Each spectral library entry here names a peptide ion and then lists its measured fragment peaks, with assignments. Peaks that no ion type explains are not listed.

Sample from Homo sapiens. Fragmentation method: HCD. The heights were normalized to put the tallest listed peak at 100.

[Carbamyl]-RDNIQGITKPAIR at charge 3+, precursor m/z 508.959
1) 456.293:100 y(4)
2) 685.436:57 y(6)
3) 727.348:50 b(6)
4) 429.184:34 b(3)
5) 542.268:32 b(4)
6) 855.541:26 y(8)
7) 175.119:24 y(1)
8) 584.387:19 y(5)
9) 230.150:19 internal-TK
10) 812.437:15 a(7)
11) 699.348:13 a(6)
12) 840.430:13 b(7)
13) 514.273:12 a(4)
14) 670.326:11 b(5)
15) 710.321:11 b(6)-NH3
16) 364.177:10 b(6)++
17) 439.269:10 y(4)-NH3
18) 503.286:8 precursor-NH3+++
19) 228.650:8 y(4)++
20) 359.240:8 y(3)
21) 941.478:7 b(8)
22) 212.139:7 internal-TK-H2O
23) 169.097:6 internal-PA
Probability correct: 99%

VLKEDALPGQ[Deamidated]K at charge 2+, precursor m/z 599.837
1) 430.229:100 y(4)
2) 493.761:90 y(9)++
3) 129.102:83 y(1)-H2O
4) 858.418:76 y(8)
5) 986.515:61 y(9)
6) 185.165:40 a(2)
7) 729.375:38 y(7)
8) 550.302:25 y(10)++
9) 485.249:17 y(9)-NH3++
10) 769.446:14 b(7)
11) 147.113:14 y(1)
12) 213.159:14 b(2)
13) 242.185:13 internal-LK
14) 614.352:13 y(6)
15) 840.409:13 y(8)-H2O
16) 284.124:12 internal-PGQ[Deamidated]
17) 470.292:6 b(4)
18) 371.230:6 internal-LKE
19) 130.086:5 y(1)-NH3
20) 258.145:4 y(2)-H2O
21) 543.312:4 y(5)
22) 333.177:4 y(3)
23) 656.363:4 b(6)
24) 412.221:3 y(4)-H2O
25) 585.323:3 b(5)
26) 316.113:3 internal-EDA
Probability correct: 99%